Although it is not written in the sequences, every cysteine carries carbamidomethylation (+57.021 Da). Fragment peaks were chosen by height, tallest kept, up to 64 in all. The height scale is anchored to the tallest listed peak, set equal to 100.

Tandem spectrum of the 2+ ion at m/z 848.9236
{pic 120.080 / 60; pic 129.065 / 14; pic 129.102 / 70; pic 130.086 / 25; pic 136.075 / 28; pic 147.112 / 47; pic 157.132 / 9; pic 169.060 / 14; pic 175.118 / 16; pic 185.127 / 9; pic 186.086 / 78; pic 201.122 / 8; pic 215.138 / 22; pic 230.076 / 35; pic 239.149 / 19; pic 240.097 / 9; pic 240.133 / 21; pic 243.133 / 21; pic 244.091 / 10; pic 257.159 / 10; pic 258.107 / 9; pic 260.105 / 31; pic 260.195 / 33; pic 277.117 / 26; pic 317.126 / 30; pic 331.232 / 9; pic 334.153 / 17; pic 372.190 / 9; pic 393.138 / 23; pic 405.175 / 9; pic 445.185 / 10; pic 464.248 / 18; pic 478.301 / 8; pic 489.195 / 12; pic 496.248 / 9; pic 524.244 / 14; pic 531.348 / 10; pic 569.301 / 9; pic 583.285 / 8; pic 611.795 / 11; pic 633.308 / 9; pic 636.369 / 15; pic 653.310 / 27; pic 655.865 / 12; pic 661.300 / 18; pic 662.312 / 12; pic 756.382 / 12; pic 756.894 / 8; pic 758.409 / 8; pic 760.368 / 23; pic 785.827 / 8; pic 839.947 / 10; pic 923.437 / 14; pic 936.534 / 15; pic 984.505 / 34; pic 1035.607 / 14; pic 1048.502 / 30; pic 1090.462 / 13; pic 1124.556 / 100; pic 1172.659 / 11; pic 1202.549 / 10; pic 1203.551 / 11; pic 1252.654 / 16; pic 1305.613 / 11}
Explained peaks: {"Imm-F": 120.08, "y1-H2O": 129.10, "y1-NH3": 130.09, "y1": 147.11, "b2-NH3": 169.06, "b2": 186.09, "y2": 260.20, "b3": 317.13, "y3": 331.23, "b4": 445.19, "y4": 478.30, "int. PFED": 489.20, "y6": 636.37, "b6-NH3": 653.31, "y13++": 756.38, "y10": 1124.56, "y11": 1252.65}
First choice: GQMQKPFEDASFALK, confident
Formula: C76H117N19O23S; Bond coverage: 9 of 14; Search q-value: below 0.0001; Protein: Peptidyl-prolyl cis-trans isomerase (PIN1, A0A671U947); Location: 121-135; Protein's organism: Sparus aurata; Measured neutral mass: 1695.833 Da; Order not shown by the fragments: G1-Q2, P6-D9, A10-S11

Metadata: Sample from Sparus aurata. The protease here was trypsin. What were the spectra measured on? Q Exactive.